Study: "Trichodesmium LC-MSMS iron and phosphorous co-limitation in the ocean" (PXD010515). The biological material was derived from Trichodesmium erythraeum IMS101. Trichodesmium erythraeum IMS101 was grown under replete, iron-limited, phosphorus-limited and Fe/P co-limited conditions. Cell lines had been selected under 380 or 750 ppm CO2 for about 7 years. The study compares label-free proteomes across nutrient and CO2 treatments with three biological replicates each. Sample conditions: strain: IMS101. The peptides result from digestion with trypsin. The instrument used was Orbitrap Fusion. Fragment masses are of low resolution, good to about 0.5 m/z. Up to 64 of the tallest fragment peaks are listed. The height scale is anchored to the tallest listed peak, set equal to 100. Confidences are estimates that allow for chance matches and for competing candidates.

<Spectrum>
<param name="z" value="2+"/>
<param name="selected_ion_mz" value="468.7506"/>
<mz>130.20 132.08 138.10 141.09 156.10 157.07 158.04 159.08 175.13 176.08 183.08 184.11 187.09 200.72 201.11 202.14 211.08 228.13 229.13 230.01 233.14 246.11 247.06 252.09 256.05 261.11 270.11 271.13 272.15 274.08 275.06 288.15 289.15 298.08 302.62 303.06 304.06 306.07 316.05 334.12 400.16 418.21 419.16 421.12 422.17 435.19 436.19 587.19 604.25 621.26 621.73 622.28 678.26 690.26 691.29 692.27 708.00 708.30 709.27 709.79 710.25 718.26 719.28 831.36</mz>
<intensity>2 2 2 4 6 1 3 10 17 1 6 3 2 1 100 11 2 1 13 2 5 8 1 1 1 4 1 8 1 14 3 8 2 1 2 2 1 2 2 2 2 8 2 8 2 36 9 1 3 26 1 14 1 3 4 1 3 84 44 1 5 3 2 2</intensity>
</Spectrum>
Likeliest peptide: DLSWFLR
Confidence in the match: 99%
Alternatives: none
PTMs: none
Chemical formula: C45H65N11O11
Matched intensity: 73%
Fragment annotation: 175.13 y1, 288.15 y2, 435.19 y3, 621.26 y4, 708.30 y5, 229.13 b2, 316.05 b3, 158.04 y1-17, 271.13 y2-17, 418.21 y3-17, 604.25 y4-17, 690.26 y5-18, 691.29 y5-17, 201.11 a2, 159.08 imm(W), 419.16 y3-17 M+1, 436.19 y3 M+1, 692.27 y5-17 M+1, 709.27 y5 M+1